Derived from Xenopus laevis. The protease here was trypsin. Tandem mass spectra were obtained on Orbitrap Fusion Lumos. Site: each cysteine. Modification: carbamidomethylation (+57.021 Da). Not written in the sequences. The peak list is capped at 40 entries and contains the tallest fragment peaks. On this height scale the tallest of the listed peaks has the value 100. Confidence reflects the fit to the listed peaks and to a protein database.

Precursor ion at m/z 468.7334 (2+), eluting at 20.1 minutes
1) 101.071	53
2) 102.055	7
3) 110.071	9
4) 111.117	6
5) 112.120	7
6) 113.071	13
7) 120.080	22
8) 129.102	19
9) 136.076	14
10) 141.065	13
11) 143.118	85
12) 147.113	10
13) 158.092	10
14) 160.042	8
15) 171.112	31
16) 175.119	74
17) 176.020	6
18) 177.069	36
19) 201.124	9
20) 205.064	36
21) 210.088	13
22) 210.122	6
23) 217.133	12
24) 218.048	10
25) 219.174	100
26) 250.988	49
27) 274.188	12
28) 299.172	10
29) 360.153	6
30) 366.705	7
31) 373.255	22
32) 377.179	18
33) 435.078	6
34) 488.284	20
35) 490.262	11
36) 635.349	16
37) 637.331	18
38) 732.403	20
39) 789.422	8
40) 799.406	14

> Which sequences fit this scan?
1. M(ox)GPFDVVR (confidence 99%)

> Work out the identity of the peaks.
120.08: F immonium, 141.07: b2-CH4SO, 158.09: y1-NH3, 175.12: y1, 177.07: a2, 205.06: b2, 274.19: y2, 360.15: int PFD, 366.71: y6²⁺, 373.26: y3, 488.28: y4, 635.35: y5, 732.40: y6, 789.42: y7

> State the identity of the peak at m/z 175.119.
mz=175.119; ion=y1; description=the last residue (R), charge 1+